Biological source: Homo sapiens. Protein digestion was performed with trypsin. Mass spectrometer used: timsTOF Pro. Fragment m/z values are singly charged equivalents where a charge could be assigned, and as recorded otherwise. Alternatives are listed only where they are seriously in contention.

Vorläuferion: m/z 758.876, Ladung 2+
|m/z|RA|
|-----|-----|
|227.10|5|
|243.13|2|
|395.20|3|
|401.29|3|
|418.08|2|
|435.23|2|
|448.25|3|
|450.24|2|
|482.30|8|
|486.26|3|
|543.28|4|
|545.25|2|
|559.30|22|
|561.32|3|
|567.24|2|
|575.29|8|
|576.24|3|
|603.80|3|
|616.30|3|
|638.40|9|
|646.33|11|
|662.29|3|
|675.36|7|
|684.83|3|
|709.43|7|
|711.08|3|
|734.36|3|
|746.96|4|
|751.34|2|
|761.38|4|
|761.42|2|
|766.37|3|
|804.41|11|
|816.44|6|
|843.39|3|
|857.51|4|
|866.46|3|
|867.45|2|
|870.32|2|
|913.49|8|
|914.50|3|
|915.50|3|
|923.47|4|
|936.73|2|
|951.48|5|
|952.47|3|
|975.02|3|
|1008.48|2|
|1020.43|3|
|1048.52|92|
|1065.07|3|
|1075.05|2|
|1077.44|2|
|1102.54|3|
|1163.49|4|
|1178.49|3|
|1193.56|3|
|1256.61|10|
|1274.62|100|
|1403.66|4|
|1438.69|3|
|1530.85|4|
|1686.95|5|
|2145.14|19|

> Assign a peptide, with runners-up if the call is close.
IEPEPFENC[+57.0215]LLR
How sure: 99%

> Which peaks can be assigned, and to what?
- y3+, 401.29
- y4+, 561.32
- y5+, 675.36
- y6+, 804.41
- y7+, 951.48
- y8+, 1048.52
- y10+, 1274.62
- y11+, 1403.66
- b2+, 243.13
- y10-H2O+, 1256.61

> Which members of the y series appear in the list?
y3, y4, y5, y6, y7, y8, y10 and y11.

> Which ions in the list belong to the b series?
b2.

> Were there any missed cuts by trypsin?
It has none.

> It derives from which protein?
Glutathione synthetase (GSS, P48637), residues 401 to 412.